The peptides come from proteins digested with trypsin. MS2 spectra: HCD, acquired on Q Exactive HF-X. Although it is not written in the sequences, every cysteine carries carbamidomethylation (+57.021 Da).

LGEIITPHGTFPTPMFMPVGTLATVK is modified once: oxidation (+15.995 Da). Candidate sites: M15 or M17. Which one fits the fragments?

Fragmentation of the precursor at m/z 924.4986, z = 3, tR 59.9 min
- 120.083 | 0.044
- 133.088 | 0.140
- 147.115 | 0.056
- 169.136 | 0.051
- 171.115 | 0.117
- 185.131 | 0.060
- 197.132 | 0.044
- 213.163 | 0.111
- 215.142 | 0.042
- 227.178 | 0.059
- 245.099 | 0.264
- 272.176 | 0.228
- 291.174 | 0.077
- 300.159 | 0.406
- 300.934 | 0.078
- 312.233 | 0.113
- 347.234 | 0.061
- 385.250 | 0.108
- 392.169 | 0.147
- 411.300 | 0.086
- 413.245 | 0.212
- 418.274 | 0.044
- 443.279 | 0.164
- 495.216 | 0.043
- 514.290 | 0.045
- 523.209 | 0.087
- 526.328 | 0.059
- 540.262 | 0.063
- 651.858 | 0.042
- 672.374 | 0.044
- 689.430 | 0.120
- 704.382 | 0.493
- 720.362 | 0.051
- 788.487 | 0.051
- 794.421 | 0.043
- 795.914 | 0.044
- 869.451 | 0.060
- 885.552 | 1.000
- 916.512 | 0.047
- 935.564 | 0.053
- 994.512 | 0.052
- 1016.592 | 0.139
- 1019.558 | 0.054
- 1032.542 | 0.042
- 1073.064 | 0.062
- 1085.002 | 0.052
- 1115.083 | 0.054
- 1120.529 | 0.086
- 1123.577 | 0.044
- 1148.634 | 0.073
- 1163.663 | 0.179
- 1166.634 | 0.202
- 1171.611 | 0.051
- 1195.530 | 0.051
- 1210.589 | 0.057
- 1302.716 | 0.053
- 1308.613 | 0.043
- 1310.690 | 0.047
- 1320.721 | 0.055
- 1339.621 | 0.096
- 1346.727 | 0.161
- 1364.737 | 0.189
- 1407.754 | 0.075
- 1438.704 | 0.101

The signal assigned to y10 at 1016.592 and y11 at 1163.663 is compatible with M15 and not with M17. Modification site M15, peptide LGEIITPHGTFPTPM(ox)FMPVGTLATVK.

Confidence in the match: 99%
Annotation:
y9	885.552
y13 2+	704.382
b3	300.159
internal-PM(ox)	245.099
b4	413.245
b11	1166.634
b13	1364.737
y11	1163.663
y9 2+	443.279
b13-H2O	1346.727
internal-PM(ox)F	392.169
y10	1016.592
y7	689.430
b2	171.115
a4	385.250
internal-PM(ox)FM	523.209
y13	1407.754
b11-H2O	1148.634
internal-PHGTF	540.262
y20 2+	1073.064
y3	347.234
internal-LA	185.131
b16-H2O 2+	869.451
internal-II	227.178
b5	526.328
y1	147.115
b10	1019.558
internal-PV-CO	169.136
y22-NH3 2+	1171.611
y12	1310.690
imm. F	120.083
b15-H2O 2+	795.914
y21 2+	1123.577
y4	418.274
internal-PV	197.132
y15-H2O 2+	794.421
internal-IT	215.142